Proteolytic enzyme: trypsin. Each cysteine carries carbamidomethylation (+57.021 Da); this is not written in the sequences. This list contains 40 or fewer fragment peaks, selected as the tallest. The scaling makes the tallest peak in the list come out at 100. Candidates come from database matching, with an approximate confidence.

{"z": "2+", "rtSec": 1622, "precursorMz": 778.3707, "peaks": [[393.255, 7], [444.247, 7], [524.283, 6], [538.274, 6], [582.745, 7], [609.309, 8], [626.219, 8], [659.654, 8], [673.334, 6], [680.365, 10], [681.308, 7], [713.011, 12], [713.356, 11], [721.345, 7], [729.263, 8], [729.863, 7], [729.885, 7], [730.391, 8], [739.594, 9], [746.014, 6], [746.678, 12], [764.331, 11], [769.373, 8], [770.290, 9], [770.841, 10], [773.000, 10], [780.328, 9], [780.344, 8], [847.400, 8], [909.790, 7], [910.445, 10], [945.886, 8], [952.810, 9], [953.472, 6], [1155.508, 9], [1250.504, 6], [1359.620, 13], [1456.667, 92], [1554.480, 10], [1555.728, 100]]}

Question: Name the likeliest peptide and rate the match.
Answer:
  VPPVPDY[Phospho]VAHPER - 0.99

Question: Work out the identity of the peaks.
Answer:
393.255  b4
538.274  y4
609.309  y5
769.373  precursor-H2O++
1155.508  b10
1359.620  y11
1456.667  y12
1555.728  precursor

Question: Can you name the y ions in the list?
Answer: y4, y5, y11 and y12.

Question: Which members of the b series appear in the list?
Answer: b4 and b10.